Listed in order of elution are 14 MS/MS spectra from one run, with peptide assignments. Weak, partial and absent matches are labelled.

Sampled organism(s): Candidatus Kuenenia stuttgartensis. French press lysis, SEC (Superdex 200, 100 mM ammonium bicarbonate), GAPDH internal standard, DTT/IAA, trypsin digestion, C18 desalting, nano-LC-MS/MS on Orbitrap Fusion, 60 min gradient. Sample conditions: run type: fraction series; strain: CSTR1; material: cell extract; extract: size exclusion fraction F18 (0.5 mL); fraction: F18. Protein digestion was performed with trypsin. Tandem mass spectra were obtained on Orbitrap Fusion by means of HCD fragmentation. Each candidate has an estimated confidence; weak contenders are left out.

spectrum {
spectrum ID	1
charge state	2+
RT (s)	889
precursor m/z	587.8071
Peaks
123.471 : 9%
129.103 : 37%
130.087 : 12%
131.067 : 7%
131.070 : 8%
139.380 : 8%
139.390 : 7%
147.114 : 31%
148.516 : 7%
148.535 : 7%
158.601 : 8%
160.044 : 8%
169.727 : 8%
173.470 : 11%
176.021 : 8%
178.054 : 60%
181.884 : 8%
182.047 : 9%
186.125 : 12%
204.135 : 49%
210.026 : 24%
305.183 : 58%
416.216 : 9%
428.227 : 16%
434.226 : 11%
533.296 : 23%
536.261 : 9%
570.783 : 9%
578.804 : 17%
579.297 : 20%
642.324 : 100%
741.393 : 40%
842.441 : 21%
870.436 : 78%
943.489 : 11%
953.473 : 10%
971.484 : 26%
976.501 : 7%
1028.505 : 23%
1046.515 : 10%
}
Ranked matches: {"(cam)-RVDVDVETGK": 0.65}
Peak assignments:
642.324	b5
870.436	b7
305.183	y3
204.135	y2
741.393	b6
129.103	y1-18
147.114	y1
971.484	b8
1028.505	b9
533.296	y5
842.441	a7
579.297	precursor-17^2
578.804	precursor-18^2
428.227	b3
186.125	y2-18
130.087	y1-17
434.226	y4
943.489	a8
953.473	b8-18
416.216	y4-18

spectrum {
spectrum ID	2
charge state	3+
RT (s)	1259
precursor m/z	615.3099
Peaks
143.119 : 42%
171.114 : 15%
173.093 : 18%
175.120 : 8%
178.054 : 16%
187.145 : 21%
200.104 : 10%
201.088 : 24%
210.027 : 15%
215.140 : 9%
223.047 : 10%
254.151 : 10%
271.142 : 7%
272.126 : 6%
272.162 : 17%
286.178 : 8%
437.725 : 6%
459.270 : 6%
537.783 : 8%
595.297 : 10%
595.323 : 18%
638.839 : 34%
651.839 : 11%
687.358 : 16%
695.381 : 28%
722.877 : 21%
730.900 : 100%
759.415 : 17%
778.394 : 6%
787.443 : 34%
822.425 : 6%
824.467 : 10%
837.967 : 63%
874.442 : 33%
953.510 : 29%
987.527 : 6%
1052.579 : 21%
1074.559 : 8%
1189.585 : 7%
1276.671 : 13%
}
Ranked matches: {"AEAQAALDSLN(deam)GKDLNGR": 0.99}
PTMs: deamidation on N11
Bond coverage: 12 of 17
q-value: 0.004
Residues the ladder does not order: A1-E2, G12-D14, L15-G17
Peak assignments:
874.442	y8
201.088	b2
722.877	y14^2
173.093	a2
759.415	y7
687.358	y13^2
651.839	y12^2
595.297	y11^2
1074.559	y10
175.120	y1
537.783	y10^2
1189.585	y11
271.142	AQA internal
459.270	y4
822.425	y16^2
778.394	y15-17^2
987.527	y9
437.725	y8^2
272.126	b3

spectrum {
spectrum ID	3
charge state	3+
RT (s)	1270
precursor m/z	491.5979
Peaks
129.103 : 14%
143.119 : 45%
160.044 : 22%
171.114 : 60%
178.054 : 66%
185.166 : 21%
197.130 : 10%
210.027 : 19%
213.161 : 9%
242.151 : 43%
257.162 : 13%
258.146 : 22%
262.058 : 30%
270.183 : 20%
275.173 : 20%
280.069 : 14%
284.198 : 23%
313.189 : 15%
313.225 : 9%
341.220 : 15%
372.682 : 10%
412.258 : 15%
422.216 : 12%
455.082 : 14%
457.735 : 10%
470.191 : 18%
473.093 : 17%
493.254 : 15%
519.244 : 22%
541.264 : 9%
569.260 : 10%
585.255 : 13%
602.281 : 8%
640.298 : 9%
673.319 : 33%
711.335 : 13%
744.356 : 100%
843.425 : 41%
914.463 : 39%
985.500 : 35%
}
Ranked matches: unidentified

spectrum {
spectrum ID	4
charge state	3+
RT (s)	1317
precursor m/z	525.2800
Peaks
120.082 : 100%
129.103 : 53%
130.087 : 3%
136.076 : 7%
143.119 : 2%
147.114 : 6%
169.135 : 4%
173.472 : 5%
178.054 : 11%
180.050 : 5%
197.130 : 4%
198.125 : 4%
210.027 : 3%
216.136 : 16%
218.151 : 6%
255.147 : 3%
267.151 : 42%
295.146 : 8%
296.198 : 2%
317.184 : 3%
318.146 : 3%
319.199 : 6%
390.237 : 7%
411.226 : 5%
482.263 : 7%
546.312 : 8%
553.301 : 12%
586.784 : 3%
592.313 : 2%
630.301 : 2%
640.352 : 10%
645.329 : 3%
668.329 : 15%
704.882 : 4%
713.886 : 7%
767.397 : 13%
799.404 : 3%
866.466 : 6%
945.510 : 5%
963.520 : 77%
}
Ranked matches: {"FFTSKPVVDYATAK": 0.99}
PTMs: none
Bond coverage: 12 of 13
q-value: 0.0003
Peptide ends: one end was not made by the enzyme
Residues the ladder does not order: T3-S4
Peak assignments:
120.082	F immonium
963.520	y9
129.103	y1-18
267.151	a2
216.136	SK internal
668.329	y6
767.397	y7
553.301	y5
640.352	y12^2
546.312	y10^2
295.146	b2
136.076	Y immonium
713.886	y13^2
482.263	y9^2
390.237	y4
147.114	y1
866.466	y8
319.199	y3
218.151	y2
411.226	PVVD internal
945.510	y9-18
197.130	PV internal
198.125	SK-18 internal
704.882	y13-18^2
169.135	PV-28 internal
317.184	TSK internal
130.087	y1-17
645.329	PVVDYA internal
296.198	PVV internal

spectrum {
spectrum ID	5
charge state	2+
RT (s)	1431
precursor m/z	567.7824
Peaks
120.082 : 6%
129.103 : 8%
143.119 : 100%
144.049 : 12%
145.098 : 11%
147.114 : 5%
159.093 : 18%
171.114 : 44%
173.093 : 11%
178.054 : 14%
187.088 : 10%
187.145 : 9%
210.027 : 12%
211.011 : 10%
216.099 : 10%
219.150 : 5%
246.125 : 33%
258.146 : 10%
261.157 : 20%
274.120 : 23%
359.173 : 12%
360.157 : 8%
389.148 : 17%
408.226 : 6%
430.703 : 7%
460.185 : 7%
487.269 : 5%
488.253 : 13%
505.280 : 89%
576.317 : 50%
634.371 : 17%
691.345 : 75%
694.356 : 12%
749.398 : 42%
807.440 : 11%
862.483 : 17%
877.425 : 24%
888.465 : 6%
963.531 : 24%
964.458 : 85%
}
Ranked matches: {"AVSWDAPFNK": 0.99}
PTMs: none
Bond coverage: 8 of 9
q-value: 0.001
Peptide ends: one end was not made by the enzyme
Residues the ladder does not order: A1-V2
Peak assignments:
143.119	a2
505.280	y4
964.458	y8
691.345	y6
576.317	y5
171.114	b2
246.125	SW-28 internal
877.425	y7
274.120	SW internal
261.157	y2
159.093	W immonium
389.148	SWD internal
488.253	y4-17
359.173	PFN internal
258.146	b3
129.103	y1-18
430.703	y7-17^2
460.185	SWDA internal
408.226	y3
120.082	F immonium
147.114	y1
487.269	y4-18

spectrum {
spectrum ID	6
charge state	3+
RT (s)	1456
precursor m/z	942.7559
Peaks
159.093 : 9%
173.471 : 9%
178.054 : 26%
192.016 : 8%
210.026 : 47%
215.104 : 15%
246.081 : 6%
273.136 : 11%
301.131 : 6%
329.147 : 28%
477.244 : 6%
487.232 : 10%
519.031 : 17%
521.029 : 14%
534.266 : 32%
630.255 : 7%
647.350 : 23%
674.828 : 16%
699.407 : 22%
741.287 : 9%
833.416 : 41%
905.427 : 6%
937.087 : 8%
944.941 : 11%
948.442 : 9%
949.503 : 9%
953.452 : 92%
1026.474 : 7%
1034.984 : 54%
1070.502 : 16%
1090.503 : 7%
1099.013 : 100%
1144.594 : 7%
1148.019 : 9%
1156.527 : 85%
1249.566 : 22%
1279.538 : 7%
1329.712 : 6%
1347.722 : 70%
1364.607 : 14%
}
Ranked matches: {"VDNWDGAYPRPIYGNC(cam)DGEIGGTSGR": 0.99}
PTMs: carbamidomethylation on C16
Bond coverage: 13 of 25
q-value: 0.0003
Peptide ends: one end was not made by the enzyme
Residues the ladder does not order: V1-D2, P9-Y13, G14-C16, G18-E19, G22-R26
Peak assignments:
1099.013	y21^2
953.452	y18^2
1156.527	y22^2
1034.984	y19^2
833.416	y9
534.266	y6
329.147	b3
647.350	y7
1249.566	y23^2
1070.502	y20^2
215.104	b2
273.136	NW-28 internal
944.941	y18-17^2
948.442	y10
1148.019	y22-17^2
159.093	W immonium
741.287	b7-17
937.087	precursor-17^3
1090.503	y21-17^2
1279.538	y13
630.255	b5
1026.474	y19-17^2
301.131	NW internal
477.244	y5

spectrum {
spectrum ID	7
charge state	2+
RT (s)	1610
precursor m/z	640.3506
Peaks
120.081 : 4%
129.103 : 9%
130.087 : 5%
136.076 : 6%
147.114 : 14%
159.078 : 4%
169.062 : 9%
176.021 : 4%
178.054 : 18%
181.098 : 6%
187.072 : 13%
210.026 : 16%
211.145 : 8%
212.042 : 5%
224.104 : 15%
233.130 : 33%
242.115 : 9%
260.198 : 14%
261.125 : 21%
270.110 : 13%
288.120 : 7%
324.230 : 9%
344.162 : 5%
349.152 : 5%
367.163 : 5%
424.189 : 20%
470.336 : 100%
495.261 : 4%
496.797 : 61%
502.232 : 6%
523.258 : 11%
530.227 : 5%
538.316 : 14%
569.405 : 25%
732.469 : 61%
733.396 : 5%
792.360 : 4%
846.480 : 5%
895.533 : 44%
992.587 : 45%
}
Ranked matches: {"EGTPYYVPLLK": 0.99}
PTMs: none
Bond coverage: 8 of 10
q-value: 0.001
Peptide ends: one end was not made by the enzyme
Residues the ladder does not order: E1-G2, P8-L9
Peak assignments:
470.336	y4
732.469	y6
496.797	y8^2
992.587	y8
895.533	y7
233.130	PY-28 internal
569.405	y5
261.125	PY internal
424.189	PYY internal
260.198	y2
538.316	y9-18^2
147.114	y1
270.110	b3-18
187.072	b2
523.258	PYYV internal
324.230	PLL internal
129.103	y1-18
169.062	b2-18
211.145	PL internal
288.120	b3
136.076	Y immonium
530.227	b5-18
733.396	PYYVPL internal
130.087	y1-17
367.163	b4-18
159.078	a2
792.360	b7-18

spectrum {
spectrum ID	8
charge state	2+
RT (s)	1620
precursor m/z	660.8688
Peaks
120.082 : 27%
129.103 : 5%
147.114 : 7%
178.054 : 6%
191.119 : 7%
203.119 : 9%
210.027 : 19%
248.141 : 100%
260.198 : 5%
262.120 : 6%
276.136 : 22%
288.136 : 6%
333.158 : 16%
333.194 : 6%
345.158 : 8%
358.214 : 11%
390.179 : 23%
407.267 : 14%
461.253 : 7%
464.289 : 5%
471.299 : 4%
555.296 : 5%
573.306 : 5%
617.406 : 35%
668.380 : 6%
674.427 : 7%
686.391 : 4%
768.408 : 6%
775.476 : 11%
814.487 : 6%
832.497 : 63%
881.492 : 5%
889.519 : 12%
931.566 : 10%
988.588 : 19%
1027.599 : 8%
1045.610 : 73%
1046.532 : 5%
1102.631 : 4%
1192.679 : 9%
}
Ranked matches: {"(cam)-AFGGVGGTPIFIK": 0.85}
PTMs: carbamidomethylation on the N-terminus
Bond coverage: 10 of 12
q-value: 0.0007
Residues the ladder does not order: G7-T8, P9-I10
Peak assignments:
248.141	a2
1045.610	y11
832.497	y8
617.406	y5
120.082	F immonium
390.179	b4
276.136	b2
988.588	y10
333.158	b3
407.267	y3
775.476	y7
358.214	PIF internal
931.566	y9
1192.679	y12
1027.599	y11-18
147.114	y1
262.120	FGG internal
814.487	y8-18
260.198	y2
129.103	y1-18
471.299	PIFI internal

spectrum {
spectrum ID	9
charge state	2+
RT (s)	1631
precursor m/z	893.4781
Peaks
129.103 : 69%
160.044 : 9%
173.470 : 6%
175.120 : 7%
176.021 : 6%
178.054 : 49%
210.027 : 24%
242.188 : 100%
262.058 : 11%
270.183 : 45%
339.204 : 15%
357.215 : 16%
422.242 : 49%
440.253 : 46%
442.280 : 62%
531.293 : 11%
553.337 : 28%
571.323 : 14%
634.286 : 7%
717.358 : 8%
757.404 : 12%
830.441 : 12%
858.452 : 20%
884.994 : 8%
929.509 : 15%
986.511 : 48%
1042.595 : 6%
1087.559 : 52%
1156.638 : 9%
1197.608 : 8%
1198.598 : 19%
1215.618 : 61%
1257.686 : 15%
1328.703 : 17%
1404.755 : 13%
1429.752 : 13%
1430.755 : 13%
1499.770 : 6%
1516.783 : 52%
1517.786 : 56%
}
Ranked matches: {"(cam)-VISTIQTGATWEPLGR": 0.60}
Peak assignments:
242.188	a2
129.103	a1
442.280	y4
1215.618	y11
1517.786	y14 isotope
1087.559	y10
1516.783	y14
986.511	y9
440.253	b4-18
270.183	b2
553.337	b5-18
858.452	y7
1328.703	y12
357.215	b3
339.204	b3-18
571.323	y5
1430.755	y13 isotope
1429.752	y13
757.404	y6
1197.608	y11-18
175.120	y1
1499.770	y14-17

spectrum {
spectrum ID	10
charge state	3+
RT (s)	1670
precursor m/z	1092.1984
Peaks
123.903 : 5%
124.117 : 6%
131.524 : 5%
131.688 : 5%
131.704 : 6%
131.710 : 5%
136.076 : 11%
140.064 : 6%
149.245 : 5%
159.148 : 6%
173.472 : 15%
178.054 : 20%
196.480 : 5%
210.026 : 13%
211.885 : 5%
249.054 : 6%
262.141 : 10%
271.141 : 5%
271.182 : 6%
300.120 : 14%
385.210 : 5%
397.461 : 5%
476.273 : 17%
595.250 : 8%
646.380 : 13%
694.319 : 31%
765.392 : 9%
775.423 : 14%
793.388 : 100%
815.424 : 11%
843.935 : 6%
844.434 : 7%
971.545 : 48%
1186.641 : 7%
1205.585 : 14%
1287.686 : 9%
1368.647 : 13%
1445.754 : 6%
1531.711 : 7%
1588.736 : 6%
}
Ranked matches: {"H(cam)GEDVVVPSDIYYGGPSGTTSQPVEGLTLDK": 0.45, "(cam)-HGEDVVVPSDIYYGGPSGTTSQPVEGLTLDK": 0.15}
Peak assignments under the best match:
793.388	b7
971.545	y9
694.319	b6
476.273	y4
300.120	PSD internal
1205.585	b11
775.423	y7
646.380	y6
1368.647	b12
136.076	Y immonium
815.424	y16^2
262.141	y2
765.392	a7
1287.686	y12
595.250	b5
1186.641	y11
1531.711	b13
844.434	y17^2 isotope
1445.754	y14
1588.736	b14
843.935	y17^2

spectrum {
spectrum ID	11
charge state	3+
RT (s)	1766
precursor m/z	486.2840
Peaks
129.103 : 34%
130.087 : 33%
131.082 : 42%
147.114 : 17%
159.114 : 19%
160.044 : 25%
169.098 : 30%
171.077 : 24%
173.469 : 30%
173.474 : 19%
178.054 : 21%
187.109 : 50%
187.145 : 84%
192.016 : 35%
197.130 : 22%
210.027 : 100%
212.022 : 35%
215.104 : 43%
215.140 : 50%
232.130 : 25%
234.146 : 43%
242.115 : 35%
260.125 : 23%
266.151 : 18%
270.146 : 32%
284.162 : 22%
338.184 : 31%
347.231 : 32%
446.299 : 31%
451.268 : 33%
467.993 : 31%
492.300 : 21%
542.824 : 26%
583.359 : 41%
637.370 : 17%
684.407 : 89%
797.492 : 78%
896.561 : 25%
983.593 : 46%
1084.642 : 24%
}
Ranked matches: no reliable match

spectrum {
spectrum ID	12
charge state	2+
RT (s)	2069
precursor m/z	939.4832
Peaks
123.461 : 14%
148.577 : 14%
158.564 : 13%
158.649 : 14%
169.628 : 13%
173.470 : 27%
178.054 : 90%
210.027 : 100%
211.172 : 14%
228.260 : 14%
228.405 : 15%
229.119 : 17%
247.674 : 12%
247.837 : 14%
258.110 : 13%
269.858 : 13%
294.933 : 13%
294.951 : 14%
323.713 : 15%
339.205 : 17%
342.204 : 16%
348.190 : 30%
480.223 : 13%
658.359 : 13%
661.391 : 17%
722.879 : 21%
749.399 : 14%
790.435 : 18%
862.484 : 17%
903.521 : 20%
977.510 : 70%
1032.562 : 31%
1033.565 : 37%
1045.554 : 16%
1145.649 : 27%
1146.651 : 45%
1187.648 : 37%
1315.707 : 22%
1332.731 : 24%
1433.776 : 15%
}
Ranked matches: {"VSEETWLELESLIGGSK isolated at M+1": 0.90}
PTMs: none
Bond coverage: 6 of 16
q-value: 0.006
Residues the ladder does not order: V1-W6, S11-I13, G14-K17
Peak assignments:
1146.651	y11 isotope
1033.565	y10 isotope
1032.562	y10
348.190	y4
1145.649	y11
903.521	y9
790.435	y8
661.391	y7

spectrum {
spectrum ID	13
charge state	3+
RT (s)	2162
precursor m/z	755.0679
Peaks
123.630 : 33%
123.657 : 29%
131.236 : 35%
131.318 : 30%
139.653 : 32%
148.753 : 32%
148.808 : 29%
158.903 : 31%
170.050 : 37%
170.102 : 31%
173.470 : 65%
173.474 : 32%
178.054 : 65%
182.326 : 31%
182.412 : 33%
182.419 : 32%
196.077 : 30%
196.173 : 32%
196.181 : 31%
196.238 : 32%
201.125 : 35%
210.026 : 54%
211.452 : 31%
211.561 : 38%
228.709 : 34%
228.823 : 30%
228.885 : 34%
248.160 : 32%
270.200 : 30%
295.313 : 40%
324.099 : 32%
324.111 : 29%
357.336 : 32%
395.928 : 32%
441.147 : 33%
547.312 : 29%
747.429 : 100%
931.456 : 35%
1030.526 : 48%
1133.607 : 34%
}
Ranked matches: {"VENSPFKEVVDGTISLIDATK isolated at M+1": 0.90}
PTMs: none
Bond coverage: 6 of 20
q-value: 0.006
Residues the ladder does not order: V1-E8, D11-I14, S15-L16, I17-A19, T20-K21
Peak assignments:
747.429	y7
1030.526	b9
931.456	b8
201.125	a2
1133.607	y11
248.160	y2
547.312	y5

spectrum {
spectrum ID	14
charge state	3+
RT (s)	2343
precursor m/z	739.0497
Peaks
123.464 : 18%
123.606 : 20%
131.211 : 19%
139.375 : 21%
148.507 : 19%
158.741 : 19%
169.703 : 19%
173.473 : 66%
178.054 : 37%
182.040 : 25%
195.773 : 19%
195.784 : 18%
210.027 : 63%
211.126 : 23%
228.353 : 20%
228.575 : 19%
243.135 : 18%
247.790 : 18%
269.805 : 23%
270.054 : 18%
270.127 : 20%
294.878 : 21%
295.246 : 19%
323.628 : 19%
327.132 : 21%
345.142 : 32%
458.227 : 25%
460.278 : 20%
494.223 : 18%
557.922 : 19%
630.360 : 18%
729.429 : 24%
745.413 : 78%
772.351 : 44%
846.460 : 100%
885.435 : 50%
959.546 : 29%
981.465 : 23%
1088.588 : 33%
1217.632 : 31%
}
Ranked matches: {"(cam)-GTEIGEQILEEITGEVAEIK": 0.70}
Peak assignments:
846.460	y8
745.413	y7
885.435	b8
772.351	b7
1088.588	y10
345.142	b3
1217.632	y11
959.546	y9
458.227	b4
327.132	b3-18
460.278	y4
243.135	EI internal